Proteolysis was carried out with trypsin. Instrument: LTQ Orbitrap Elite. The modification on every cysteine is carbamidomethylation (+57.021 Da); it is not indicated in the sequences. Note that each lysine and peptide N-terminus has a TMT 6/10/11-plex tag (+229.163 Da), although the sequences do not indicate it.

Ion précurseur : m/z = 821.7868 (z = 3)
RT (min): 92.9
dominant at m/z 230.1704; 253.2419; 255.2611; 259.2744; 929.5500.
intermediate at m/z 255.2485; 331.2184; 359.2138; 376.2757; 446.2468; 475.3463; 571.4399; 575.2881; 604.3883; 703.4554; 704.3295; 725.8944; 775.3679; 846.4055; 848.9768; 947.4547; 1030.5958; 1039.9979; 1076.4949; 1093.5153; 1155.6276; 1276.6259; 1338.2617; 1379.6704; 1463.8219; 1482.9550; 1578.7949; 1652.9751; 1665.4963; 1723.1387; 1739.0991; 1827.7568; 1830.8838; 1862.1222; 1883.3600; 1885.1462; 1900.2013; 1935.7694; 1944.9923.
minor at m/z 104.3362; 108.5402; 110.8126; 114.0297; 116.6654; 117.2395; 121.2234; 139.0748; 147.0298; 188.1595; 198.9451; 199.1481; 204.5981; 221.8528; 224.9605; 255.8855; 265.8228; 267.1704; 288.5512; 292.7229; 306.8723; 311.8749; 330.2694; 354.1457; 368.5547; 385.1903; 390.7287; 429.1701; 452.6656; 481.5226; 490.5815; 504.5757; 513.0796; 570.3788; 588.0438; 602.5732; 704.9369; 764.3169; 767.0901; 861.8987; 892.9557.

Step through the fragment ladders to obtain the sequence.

In neutral form, the 3+ precursor at m/z 821.7868 has a mass of 2462.339 Da.

The y series goes from the C-terminus, and its starting value is water plus a proton (19.018):
y1 376.2757: +357.2579 = K(+229.16)
y2 475.3463: +99.0706 = V
y3 604.3883: +129.0420 = E
y4 703.4554: +99.0671 = V
y6 929.5500: +226.0946 = a gap that could be E + P
y7 1030.5958: +101.0458 = T
Between the last y ion and the whole peptide (MH+): 1432.75 = a stretch that the mass alone does not identify

Start at 1.007 (a proton) and follow the b series from the N-terminus:
b1 359.2138: +358.2065 = E with the terminal +229.16
b2 446.2468: +87.0330 = S
b3 575.2881: +129.0413 = E
b4 704.3295: +129.0414 = E
b5 775.3679: +71.0384 = A
b6 846.4055: +71.0376 = A
b7 947.4547: +101.0492 = T
b8 1076.4949: +129.0402 = E

Across the two ladders, b 1076.4949 to the complement of y 1030.5958: 357.26 = K(+229.16)

The steps fix ESEEAATEKT[226.0946]VEVK, where a mass stands for residues that they leave open.

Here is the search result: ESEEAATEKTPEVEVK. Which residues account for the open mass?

226.0946 = PE (calculated 226.095)
Total: 2462.336 Da calculated, 2462.339 Da from the precursor.

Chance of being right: 0.99
Fragment matches: 230.1704 = tag ion, 331.2184 = a1, 359.2138 = b1, 376.2757 = y1, 446.2468 = b2, 475.3463 = y2, 575.2881 = b3, 604.3883 = y3, 703.4554 = y4, 704.3295 = b4, 775.3679 = b5, 846.4055 = b6, 929.5500 = y6, 947.4547 = b7, 1030.5958 = y7, 1076.4949 = b8